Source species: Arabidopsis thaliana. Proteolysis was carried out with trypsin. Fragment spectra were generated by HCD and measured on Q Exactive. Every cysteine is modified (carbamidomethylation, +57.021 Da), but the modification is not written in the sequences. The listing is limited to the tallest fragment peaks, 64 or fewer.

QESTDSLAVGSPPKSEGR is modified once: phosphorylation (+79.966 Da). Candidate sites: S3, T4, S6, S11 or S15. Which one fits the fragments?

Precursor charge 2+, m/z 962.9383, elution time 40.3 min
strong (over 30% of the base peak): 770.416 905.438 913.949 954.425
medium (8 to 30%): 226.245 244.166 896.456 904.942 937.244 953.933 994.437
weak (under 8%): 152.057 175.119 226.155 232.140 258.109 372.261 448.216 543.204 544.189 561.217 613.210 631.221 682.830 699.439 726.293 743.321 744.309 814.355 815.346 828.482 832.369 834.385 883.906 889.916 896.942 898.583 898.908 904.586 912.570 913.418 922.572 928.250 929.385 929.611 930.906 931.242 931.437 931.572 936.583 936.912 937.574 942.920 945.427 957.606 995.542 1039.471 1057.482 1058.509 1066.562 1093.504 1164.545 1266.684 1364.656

Answer: S11 (QESTDSLAVGS(ph)PPKSEGR). With the modification on S11 there is a fit to y4 at 448.216 and y7 at 770.416; with it on S15 there is not. The assignment to S11 agrees with y9 at 994.437, y10 at 1093.504 and y11 at 1164.545, while the assignment to S6 does not. A fit to y9 at 994.437, y10 at 1093.504 and y11 at 1164.545 is obtained with S11 and not with T4.

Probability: 0.99
Fragment ions:
* 175.12 = y1
* 232.14 = y2
* 448.22 = y4
* 770.42 = y7
* 994.44 = y9
* 1093.50 = y10
* 1164.55 = y11
* 1364.66 = y13
* 682.83 = y13^2+
* 834.39 = y16^2+
* 898.91 = y17^2+
* 258.11 = b2
* 561.22 = b5
* 832.37 = b8
* 931.44 = b9
* 896.46 = y9-H3PO4
* 1066.56 = y11-H3PO4
* 1266.68 = y13-H3PO4
* 543.20 = b5-H2O
* 544.19 = b5-NH3
* 631.22 = b6-NH3
* 743.32 = b7-H2O
* 744.31 = b7-NH3
* 814.36 = b8-H2O
* 815.35 = b8-NH3
* 913.42 = b9-H2O
* 1057.48 = b11-H3PO4
* 913.95 = precursor-H3PO4^2+
* 953.93 = precursor-H2O^2+
* 954.43 = precursor-NH3^2+
* 226.16 = int PK